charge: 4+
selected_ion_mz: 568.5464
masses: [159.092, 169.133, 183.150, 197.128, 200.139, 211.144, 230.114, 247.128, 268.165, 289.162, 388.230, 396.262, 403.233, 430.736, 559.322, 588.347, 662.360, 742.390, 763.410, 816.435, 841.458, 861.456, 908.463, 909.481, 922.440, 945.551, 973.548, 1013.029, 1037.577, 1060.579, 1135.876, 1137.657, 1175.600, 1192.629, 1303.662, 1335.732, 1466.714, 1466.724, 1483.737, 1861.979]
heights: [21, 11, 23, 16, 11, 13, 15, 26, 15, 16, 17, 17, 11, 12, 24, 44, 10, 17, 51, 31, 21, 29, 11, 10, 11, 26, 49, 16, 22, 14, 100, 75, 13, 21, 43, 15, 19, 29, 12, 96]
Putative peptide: KGPLHETPISDQYKPLGYLD
Estimated confidence: near certain, 99%
Mods: none
Formula: C104H159N25O32
Intensity explained: 41%
Bonds covered: 11 of 19
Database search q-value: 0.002
Termini: one end was not made by the enzyme
Explained peaks:
1861.979  b17
763.410  b7
973.548  b9
1303.662  b12
1466.724  b13
945.551  a9
247.128  y2
396.262  b4
1013.029  b18^2+
268.165  internal GPL
1060.579  b10
1175.600  b11
430.736  b8^2+
403.233  y7^2+
662.360  b6

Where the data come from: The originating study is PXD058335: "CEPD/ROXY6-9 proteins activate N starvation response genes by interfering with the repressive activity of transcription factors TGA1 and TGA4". The sample was sourced from Arabidopsis thaliana. Sample conditions: strain: Col-0; material: root; treatment: biotin 150 µM, 1 h; extract: streptavidin pull-down of biotinylated proteins. The protease here was trypsin. Measurements were performed with Q Exactive HF as the instrument. Fragment peaks have been charge-reduced to 1+ wherever their charge could be determined.